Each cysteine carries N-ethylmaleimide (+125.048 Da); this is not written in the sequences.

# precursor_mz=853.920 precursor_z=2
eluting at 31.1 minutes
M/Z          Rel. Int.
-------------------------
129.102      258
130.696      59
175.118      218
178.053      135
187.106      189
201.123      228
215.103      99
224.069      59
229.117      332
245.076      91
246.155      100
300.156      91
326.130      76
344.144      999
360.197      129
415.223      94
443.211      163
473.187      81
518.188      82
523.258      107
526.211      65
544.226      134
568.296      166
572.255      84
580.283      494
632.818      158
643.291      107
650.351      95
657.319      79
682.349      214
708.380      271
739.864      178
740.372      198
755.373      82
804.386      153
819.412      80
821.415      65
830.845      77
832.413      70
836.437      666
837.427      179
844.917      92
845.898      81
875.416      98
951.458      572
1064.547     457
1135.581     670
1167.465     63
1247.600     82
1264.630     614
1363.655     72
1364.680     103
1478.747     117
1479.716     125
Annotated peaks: 344.144 is b3 | 1135.581 is y10 | 836.437 is y7 | 1264.630 is y11 | 951.458 is y8 | 580.283 is y5 | 1064.547 is y9 | 229.117 is b2 | 708.380 is y6 | 201.123 is a2 | 175.118 is y1 | 682.349 is y12++ | 740.372 is y13++ isotope | 187.106 is internal DV-CO | 739.864 is y13++ | 568.296 is y10++ | 443.211 is b4 | 632.818 is y11++ | 804.386 is y14++ | 360.197 is y3 | 643.291 is b6 | 523.258 is y4 | 246.155 is y2 | 215.103 is internal DV | 844.917 is prec-H2O++ | 245.076 is internal ED | 300.156 is internal VEA | 572.255 is b5 | 1247.600 is y11-NH3 | 473.187 is internal EDVE | 819.412 is y7-NH3 | 326.130 is b3-H2O
Candidates, best first:
* VEDVEALDQKGYNAR: 99%
Formula: C72H115N21O27 | Calculated monoisotopic mass: 1705.8271 Da | Share of listed intensity explained: 79% | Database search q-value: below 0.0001 | Protein: Alpha-1,4 glucan phosphorylase (Pygb, G3V6Y6) | Precursor neutral mass: 1705.825 Da | Order not fixed by the main ion series: none

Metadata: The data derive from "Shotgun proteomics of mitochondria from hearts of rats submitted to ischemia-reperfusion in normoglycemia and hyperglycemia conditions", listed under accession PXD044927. The origin of the sample is Rattus norvegicus. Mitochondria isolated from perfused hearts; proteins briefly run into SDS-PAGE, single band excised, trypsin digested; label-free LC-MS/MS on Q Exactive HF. Proteolysis: trypsin. Acquisition was done on Q Exactive HF.